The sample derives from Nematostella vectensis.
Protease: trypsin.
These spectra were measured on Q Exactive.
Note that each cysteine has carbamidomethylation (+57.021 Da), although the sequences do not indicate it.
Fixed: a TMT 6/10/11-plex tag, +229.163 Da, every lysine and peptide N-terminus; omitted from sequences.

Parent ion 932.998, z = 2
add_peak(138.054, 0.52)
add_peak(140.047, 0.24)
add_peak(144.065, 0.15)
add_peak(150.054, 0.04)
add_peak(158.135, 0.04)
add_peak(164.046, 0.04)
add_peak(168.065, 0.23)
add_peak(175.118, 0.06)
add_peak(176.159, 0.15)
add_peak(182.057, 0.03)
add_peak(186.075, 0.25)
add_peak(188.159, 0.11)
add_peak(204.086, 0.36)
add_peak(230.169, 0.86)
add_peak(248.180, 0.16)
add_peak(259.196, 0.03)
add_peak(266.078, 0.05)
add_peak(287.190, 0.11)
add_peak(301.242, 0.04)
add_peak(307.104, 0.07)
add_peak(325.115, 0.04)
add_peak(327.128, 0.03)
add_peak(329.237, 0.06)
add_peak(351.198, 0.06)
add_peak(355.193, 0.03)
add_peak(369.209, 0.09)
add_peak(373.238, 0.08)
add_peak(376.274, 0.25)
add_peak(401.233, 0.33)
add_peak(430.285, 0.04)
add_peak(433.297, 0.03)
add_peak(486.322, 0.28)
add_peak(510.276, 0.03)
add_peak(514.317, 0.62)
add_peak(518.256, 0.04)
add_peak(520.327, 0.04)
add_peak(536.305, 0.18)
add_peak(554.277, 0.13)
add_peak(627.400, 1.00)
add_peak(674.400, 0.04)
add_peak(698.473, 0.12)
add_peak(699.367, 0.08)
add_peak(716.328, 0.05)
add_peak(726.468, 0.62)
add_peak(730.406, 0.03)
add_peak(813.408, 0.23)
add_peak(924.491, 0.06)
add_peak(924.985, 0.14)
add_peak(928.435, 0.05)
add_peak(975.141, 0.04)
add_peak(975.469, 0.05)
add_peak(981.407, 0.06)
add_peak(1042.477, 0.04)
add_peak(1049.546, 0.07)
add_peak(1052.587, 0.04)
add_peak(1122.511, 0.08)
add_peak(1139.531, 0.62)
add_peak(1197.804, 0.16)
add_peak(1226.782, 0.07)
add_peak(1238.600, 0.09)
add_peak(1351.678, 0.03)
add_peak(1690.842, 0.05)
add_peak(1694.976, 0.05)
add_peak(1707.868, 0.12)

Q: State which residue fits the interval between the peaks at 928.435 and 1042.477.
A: The peaks are 114.042 apart, matching asparagine (N) with residue mass 114.043.

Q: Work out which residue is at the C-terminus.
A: Lysine, i.e. K.

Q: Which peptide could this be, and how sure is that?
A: GNLLVPNDNYCK - high, 99%

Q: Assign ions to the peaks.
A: y1 376.274; y2 536.305; y3 699.367; y4 813.408; y5 928.435; y6 1042.477; y7 1139.531; y8 1238.600; y9 1351.678; b1 287.190; b2 401.233; b3 514.317; b4 627.400; b5 726.468; b8 1052.587; y7-NH3 1122.511; a1 259.196; a2 373.238; a3 486.322; a5 698.473; precursor-NH3++ 924.491; int(PND) 327.128; tag ion 230.169